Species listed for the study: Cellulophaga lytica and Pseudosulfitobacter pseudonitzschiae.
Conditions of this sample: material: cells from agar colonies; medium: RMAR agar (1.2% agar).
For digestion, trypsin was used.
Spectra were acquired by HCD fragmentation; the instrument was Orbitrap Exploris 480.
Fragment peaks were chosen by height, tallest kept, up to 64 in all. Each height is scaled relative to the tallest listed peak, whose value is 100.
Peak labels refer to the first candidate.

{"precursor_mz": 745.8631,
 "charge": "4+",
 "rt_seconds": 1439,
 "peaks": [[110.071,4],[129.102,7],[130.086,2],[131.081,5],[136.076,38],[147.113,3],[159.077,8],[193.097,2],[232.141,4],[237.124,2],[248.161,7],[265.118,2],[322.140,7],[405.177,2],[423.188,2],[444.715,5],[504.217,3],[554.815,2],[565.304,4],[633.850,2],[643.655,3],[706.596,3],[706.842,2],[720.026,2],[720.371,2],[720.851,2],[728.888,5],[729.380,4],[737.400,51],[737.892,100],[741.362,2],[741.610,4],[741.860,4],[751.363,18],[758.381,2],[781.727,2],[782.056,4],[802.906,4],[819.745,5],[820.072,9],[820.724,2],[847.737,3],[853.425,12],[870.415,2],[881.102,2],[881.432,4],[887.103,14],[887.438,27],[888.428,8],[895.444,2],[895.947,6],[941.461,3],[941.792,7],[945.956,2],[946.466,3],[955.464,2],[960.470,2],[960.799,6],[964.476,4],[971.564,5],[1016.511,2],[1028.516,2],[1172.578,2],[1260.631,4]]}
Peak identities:
imm Y: 136.08
y(14)-NH3++: 887.44
y(6): 751.36
y(22)+++: 887.10
y(21)+++: 853.43
y(20)+++ isotope: 820.07
y(7): 888.43
b(2): 159.08
b(3): 322.14
y(2): 248.16
y(1)-H2O: 129.10
y(23)+++ isotope: 941.79
y(24)+++ isotope: 960.80
y(14)++: 895.95
y(7)++: 444.72
a(2): 131.08
y(20)+++: 819.75
imm H: 110.07
precursor-NH3++++: 741.61
y(15)++: 964.48
y(12)++: 729.38
y(19)+++ isotope: 782.06
precursor-NH3++++ isotope: 741.86
y(13)++: 802.91
y(9)++: 565.30
y(23)+++: 941.46
y(1): 147.11
b(4)-H2O: 405.18
y(15)-H2O++: 955.46
y(4)-H2O++: 237.12
b(4): 423.19
YT internal: 265.12
y(24)+++: 960.47
precursor-H2O++++: 741.36
y(8): 1016.51
y(7)-H2O: 870.42
y(12)-H2O++: 720.37
y(19)+++: 781.73
y(1)-NH3: 130.09
y(12)-NH3++: 720.85
y(16)++: 1028.52
Proposed peptides:
  TGYTTNADTKHWFVNDLKHPYNETK: 0.99
Formula: C134H194N36O42
Error: +2.7 ppm
Explained intensity: 55%
Bond coverage: 17 of 24
Species: Cellulophaga lytica
Measured neutral mass: 2979.423 Da
Stretches of unproven order: A7-T9, V14-D16, P20-E23